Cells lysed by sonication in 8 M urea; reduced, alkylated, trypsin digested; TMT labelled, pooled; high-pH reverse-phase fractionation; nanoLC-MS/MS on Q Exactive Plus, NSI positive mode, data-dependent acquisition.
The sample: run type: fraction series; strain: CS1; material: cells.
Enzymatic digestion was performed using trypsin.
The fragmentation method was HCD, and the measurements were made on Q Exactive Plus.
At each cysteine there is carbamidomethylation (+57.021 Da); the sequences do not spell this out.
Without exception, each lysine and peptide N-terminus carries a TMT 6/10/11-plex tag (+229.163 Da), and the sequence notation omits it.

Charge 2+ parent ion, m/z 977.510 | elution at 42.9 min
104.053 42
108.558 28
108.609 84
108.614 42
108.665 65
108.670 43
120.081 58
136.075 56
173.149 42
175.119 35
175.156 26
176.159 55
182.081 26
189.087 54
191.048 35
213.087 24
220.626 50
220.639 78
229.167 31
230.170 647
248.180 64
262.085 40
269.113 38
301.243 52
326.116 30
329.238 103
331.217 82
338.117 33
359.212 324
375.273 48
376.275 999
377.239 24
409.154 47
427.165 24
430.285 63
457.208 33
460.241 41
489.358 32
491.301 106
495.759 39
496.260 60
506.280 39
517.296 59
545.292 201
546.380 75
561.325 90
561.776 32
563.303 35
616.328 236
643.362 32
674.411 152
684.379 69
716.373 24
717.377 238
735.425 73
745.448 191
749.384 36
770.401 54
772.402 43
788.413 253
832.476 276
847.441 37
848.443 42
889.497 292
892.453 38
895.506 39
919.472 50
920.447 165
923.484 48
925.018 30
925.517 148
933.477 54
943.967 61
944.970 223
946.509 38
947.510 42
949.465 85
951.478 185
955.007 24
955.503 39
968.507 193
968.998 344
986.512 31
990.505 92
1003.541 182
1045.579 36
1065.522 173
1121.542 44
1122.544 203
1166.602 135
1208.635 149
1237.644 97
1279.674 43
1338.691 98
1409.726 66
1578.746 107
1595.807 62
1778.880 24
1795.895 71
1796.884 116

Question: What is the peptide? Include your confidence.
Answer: EWATAYNGPPFDK [99%]

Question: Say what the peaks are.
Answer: 120.081 = Imm-F, 136.075 = Imm-Y, 230.170 = cleaved tag, 331.217 = a1, 359.212 = b1, 376.275 = y1, 457.208 = internal-PPFD, 491.301 = y2, 517.296 = a2, 545.292 = b2, 616.328 = b3, 717.377 = b4, 735.425 = y4, 770.401 = b5-H2O, 788.413 = b5, 832.476 = y5, 889.497 = y6, 923.484 = a6, 951.478 = b6, 968.507 = p-H2O^2, 968.998 = p-NH3^2, 986.512 = y7-NH3, 1003.541 = y7, 1065.522 = b7, 1122.544 = b8, 1166.602 = y8, 1237.644 = y9, 1338.691 = y10, 1409.726 = y11, 1578.746 = b12, 1595.807 = y12